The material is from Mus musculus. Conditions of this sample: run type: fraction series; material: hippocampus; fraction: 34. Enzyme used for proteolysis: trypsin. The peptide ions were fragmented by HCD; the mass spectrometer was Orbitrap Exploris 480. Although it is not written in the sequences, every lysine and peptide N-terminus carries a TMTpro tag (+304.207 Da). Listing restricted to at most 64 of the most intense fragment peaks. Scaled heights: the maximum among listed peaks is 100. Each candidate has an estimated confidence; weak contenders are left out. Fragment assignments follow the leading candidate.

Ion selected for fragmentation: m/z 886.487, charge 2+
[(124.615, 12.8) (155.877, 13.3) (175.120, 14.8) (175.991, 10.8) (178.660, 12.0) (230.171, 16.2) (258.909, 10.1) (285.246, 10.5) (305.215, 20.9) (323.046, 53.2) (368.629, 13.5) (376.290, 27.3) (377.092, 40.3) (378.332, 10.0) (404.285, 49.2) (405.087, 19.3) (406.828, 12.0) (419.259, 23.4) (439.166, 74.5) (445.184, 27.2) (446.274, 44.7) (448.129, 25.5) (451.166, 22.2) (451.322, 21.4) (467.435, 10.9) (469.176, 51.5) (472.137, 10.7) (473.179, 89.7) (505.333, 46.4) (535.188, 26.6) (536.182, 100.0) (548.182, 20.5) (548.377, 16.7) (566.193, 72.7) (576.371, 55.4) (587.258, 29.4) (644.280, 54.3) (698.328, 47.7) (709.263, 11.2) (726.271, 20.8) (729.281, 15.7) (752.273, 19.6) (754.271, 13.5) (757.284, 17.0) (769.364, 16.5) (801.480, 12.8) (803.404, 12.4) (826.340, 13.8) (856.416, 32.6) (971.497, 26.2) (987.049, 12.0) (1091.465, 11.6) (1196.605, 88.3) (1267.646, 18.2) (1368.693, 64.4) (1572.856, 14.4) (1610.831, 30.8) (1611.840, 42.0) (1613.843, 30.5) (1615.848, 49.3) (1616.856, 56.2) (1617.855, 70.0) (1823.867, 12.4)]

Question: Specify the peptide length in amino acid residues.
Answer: Number of residues: 15.

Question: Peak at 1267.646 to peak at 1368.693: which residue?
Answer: Spacing 101.047 -> threonine (T), residue mass 101.048.

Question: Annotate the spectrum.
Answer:
* 175.120 = y1
* 446.274 = y4
* 803.404 = y8
* 971.497 = y10
* 1196.605 = y12
* 1267.646 = y13
* 1368.693 = y14
* 404.285 = b1
* 505.333 = b2
* 576.371 = b3
* 801.480 = b5
* 376.290 = a1
* 548.377 = a3
* 305.215 = tag ion

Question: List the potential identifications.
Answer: VTAPQPAANGDLASR (99%)

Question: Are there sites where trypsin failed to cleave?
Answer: The peptide contains none.